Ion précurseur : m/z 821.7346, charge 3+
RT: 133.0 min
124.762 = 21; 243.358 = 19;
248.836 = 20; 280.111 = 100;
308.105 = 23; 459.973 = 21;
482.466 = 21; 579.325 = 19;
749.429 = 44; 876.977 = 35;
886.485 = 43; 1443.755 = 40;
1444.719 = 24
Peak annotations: 579.325 (y5), 749.429 (y7), 886.485 (y8), 1443.755 (y13), 876.977 (y16++), 308.105 (b2), 280.111 (a2)
Peptide matches:
#1 C(+57.02)FGDSGSPLVC(+57.02)NGLIHGIASFVR - 0.90
Bonds covered: 6 of 22
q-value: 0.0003
Protein match: Neutrophil elastase (ELANE, P08246)
Residues: 198-220
Measured neutral mass: 2462.182 Da
Specificity: one end was not made by the enzyme

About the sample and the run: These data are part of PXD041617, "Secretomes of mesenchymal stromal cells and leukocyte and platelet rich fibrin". This sample is of Homo sapiens origin. Experimental condition: material: L-PRF conditioned medium; extract: conditioned medium, 3 kDa ultrafiltration. The sample was digested using trypsin. MS/MS on LTQ Orbitrap Elite, fragmentation by HCD.